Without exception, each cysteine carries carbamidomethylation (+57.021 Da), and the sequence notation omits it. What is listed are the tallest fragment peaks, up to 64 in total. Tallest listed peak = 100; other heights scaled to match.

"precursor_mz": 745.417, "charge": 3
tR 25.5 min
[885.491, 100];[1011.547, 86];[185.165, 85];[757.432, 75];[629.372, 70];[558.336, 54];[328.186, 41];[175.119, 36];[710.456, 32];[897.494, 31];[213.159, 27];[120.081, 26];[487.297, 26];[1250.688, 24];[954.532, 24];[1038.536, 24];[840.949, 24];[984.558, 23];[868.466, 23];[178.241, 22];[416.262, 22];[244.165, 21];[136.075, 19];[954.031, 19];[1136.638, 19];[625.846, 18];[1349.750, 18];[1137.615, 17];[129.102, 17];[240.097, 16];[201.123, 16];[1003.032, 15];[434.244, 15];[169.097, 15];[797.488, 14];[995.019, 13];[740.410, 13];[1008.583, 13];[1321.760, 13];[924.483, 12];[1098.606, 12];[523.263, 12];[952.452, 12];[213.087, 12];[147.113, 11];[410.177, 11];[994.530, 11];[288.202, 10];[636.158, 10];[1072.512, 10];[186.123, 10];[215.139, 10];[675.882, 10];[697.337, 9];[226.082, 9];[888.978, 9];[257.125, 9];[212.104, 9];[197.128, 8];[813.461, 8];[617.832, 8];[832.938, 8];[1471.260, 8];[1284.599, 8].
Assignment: LVDLLRSPNQNVQQAAAGALR
Assignment confidence: 99%
Alternatives: nothing close
Chemical formula: C95H164N32O30
Share of listed intensity explained: 70%
Backbone bonds with an ion: 17 of 20
Observed mass: 2233.229 Da
Stretches of unproven order: L1-V2, P8-N9, G18-A19
Fragment assignments: [(175.119, "y(1)+"), (288.202, "y(2)+"), (416.262, "y(4)+"), (487.297, "y(5)+"), (558.336, "y(6)+"), (629.372, "y(7)+"), (757.432, "y(8)+"), (885.491, "y(9)+"), (984.558, "y(10)+"), (1098.606, "y(11)+"), (840.949, "y(16)++"), (897.494, "y(17)++"), (954.031, "y(18)++"), (1011.547, "y(19)++"), (213.159, "b(2)+"), (328.186, "b(3)+"), (710.456, "b(6)+"), (797.488, "b(7)+"), (1008.583, "b(9)+"), (1136.638, "b(10)+"), (1250.688, "b(11)+"), (625.846, "b(11)++"), (1349.750, "b(12)+"), (740.410, "y(8)-NH3+"), (868.466, "y(9)-NH3+"), (888.978, "y(17)-NH3++"), (1003.032, "y(19)-NH3++"), (185.165, "a(2)+"), (1321.760, "a(12)+"), (212.104, "internal PN"), (257.125, "internal QQ"), (954.532, "y(18)++ M+1")]
Probably mixed in: GSHQISLDNPDYQQDFFPK (3+), giving y(1)+ 147.113, y(2)+ 244.165, b(4)+ 410.177, b(5)+ 523.263, b(9)+ 952.452, y(8)+ 1072.512

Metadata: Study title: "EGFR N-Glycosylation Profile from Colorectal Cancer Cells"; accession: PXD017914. Biological source: Homo sapiens. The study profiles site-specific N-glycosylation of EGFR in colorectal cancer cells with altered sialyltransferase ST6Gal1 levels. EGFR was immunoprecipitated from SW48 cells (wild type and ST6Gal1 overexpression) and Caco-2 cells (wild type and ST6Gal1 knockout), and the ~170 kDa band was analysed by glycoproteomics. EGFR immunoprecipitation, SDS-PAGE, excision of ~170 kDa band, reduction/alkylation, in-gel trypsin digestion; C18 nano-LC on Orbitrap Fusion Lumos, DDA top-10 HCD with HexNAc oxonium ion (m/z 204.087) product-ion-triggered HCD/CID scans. The sample: material: EGFR immunoprecipitate from colorectal cancer cells (in-gel digest); extract: EGFR immunoprecipitation, ~170 kDa gel band. Proteolytic enzyme: trypsin. The experiment used HCD for fragmentation.